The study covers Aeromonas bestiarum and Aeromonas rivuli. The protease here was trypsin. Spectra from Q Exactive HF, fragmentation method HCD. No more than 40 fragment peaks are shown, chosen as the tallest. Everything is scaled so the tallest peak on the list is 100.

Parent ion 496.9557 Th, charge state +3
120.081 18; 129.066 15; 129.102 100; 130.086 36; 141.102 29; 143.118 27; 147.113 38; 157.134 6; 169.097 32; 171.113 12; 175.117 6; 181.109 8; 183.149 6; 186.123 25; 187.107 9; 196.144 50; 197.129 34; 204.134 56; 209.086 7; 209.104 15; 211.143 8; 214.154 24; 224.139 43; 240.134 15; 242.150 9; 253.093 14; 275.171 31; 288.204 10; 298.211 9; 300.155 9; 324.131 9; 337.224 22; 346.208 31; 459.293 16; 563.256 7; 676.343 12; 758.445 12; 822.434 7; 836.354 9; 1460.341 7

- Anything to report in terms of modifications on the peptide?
  Modifications to report: none.

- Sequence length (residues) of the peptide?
  Peptide length = 15 residues.

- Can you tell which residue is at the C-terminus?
  The residue is lysine (K).

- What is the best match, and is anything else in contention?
  QLLPAAHDALIAAGK
How sure: 0.99

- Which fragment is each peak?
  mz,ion
129.102,y1-H2O
130.086,y1-NH3
147.113,y1
186.123,y2-H2O
187.107,y2-NH3
204.134,y2
214.154,a2
224.139,b2-H2O
240.134,int(PAA)
242.150,b2
275.171,y3
298.211,int(ALI)
300.155,int(DAL)
324.131,int(AHD)
337.224,b3-H2O
346.208,y4
459.293,y5
563.256,int(PAAHDA)
758.445,y8

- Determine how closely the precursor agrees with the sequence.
  We calculate m/z 496.9559, so the error is -0.5 ppm.

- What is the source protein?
  Carboxymuconolactone decarboxylase family protein (OB935_14435, A0ABT7Q126, Aeromonas bestiarum), residues 12 to 26; number of other genes with the same peptide: 1.

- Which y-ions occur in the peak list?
  y1, y2, y3, y4, y5 and y8.